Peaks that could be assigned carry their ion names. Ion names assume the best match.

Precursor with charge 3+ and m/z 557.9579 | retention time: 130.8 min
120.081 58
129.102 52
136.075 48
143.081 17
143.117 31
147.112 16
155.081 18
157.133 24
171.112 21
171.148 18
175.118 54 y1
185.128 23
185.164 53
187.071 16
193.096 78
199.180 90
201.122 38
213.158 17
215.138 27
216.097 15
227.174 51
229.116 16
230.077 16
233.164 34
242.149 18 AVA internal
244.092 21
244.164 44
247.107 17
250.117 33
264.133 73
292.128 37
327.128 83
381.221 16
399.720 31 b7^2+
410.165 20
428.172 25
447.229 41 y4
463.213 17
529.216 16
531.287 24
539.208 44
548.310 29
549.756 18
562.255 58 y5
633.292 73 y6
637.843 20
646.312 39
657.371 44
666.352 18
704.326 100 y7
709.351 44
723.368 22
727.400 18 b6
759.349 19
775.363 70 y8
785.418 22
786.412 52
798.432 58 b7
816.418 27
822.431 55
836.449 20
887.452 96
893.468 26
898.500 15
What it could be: {"KTPLTE(+57.02)AVAAADSQGR": "low", "K(+57.02)TPLTEAVAAADSQGR": "very low", "(+57.02)-KTPLTEAVAAADSQGR": "very low"}
Observed mass: 1670.852 Da

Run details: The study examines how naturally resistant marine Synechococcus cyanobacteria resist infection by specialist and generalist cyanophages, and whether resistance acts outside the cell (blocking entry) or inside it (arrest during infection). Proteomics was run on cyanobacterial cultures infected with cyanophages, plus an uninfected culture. Sample conditions: organism: Synechococcus; treatment: cyanophage infection. The proteins underwent trypsin digestion. Acquisition details: instrument Q Exactive, fragmentation HCD.